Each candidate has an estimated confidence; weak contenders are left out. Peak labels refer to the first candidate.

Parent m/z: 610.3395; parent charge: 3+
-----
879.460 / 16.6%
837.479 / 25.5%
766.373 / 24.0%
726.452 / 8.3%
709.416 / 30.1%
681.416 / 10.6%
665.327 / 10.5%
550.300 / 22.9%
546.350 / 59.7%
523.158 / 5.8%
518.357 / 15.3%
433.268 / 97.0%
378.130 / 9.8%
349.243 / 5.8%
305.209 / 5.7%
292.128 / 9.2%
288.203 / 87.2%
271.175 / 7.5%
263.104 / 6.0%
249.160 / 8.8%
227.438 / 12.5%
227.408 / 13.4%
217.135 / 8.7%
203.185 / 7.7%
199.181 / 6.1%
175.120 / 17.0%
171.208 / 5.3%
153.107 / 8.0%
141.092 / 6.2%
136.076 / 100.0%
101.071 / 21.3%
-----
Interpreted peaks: 101.071 -> immonium Q, 136.076 -> immonium Y, 175.120 -> y1, 263.104 -> int. DF, 271.175 -> y2-NH3, 288.203 -> y2, 292.128 -> int. YQ, 378.130 -> int. DFD, 433.268 -> b1, 518.357 -> a2, 546.350 -> b2, 550.300 -> y4, 665.327 -> y5, 681.416 -> a3, 709.416 -> b3, 766.373 -> y6, 837.479 -> b4, 879.460 -> y7
Likeliest peptide: (itraq8)-QLYQILTDFDIR [99%]
Modified residues: an iTRAQ 8-plex tag on the N-terminus | Elemental formula: C77[13C]7H133N20[15N]O24 | Calculated mass: 1828.0038 Da | Precursor mass error: -3.9 ppm | Explained intensity: 85% | Bond coverage: 10 of 11 | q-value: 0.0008 | Protein's organism: Capra hircus | Order taken from the database: F9-D10

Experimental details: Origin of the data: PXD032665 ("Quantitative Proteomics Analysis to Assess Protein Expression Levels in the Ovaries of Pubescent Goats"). The sample comes from Capra hircus. The sample: strain: Anhui white goat; material: ovary; itraq mix: prepubertal and pubertal ovaries. Proteins were subjected to digestion with trypsin. Source instrument: Q Exactive HF.